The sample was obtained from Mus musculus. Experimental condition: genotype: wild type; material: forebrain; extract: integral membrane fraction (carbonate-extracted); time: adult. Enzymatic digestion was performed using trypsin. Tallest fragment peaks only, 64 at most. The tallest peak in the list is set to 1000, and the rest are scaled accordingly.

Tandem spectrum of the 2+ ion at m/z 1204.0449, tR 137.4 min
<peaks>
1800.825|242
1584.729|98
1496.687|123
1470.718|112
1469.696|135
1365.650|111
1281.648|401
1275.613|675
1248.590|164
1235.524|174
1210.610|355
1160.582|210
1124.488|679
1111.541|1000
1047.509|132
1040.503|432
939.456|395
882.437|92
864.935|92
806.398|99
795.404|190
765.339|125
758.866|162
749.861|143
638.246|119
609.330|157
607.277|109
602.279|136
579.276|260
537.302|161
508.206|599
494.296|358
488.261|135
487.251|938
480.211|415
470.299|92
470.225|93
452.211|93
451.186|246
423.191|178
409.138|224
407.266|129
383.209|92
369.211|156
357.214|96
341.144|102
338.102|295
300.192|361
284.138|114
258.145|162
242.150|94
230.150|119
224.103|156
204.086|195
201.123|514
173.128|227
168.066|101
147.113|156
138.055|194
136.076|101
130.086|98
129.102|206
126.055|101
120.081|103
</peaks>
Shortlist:
#1 VSC[+47.9847]LGVTDDGMAVATGSWDSFLK 0.85
#2 none of these 0.15
Modifications: trioxidation on C3; Molecular formula: C102H159N25O38S2; Monoisotopic mass: 2406.0719 Da; Precursor mass error: +1.4 ppm; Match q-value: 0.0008; Neutral mass: 2406.075 Da; Residues whose order the peaks leave open: V1-C3, T7-D8, G10-M11, F21-L22
Annotation:
Imm-F 120.081
y1-H2O 129.102
y1-NH3 130.086
y1 147.113
internal AVA 242.150
internal GVT 258.145
b3 338.102
y3 407.266
internal SC[+47.9847]LG 409.138
a4 423.191
b4 451.186
a5 480.211
y4 494.296
b5 508.206
b6 607.277
y5 609.330
y6 795.404
y7 882.437
y8 939.456
y9 1040.503
y10 1111.541
y11 1210.610
y12 1281.648
y14 1469.696
y15 1584.729
y17 1800.825